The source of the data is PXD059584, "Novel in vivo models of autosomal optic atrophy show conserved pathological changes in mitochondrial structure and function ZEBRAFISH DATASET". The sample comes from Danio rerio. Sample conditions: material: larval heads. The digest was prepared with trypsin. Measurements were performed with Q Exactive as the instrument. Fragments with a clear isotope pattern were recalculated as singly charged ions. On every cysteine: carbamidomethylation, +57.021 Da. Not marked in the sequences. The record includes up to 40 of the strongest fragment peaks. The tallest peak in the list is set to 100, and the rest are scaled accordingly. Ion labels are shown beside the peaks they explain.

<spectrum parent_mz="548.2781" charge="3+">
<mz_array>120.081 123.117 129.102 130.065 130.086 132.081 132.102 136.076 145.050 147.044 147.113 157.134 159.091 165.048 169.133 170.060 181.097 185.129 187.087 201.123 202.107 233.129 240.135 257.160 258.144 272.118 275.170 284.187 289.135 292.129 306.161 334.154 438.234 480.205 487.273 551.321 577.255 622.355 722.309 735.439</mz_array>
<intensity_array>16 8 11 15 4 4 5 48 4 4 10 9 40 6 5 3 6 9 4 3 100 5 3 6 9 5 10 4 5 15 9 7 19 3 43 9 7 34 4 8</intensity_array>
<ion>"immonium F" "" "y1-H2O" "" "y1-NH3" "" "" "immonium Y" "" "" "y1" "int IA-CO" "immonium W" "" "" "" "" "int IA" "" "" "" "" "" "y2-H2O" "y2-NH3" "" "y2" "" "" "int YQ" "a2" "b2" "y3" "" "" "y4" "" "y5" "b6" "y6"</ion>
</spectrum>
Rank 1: WFATTDWIAIYQK
ID confidence: firm
Modifications: none
Chemical formula: C81H111N17O20
Theoretical neutral mass: 1641.8191 Da
Intensity explained: 53%
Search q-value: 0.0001
Protein: cAMP-dependent protein kinase catalytic subunit alpha (prkacaa, A0A8M9PZU3)
Species: Danio rerio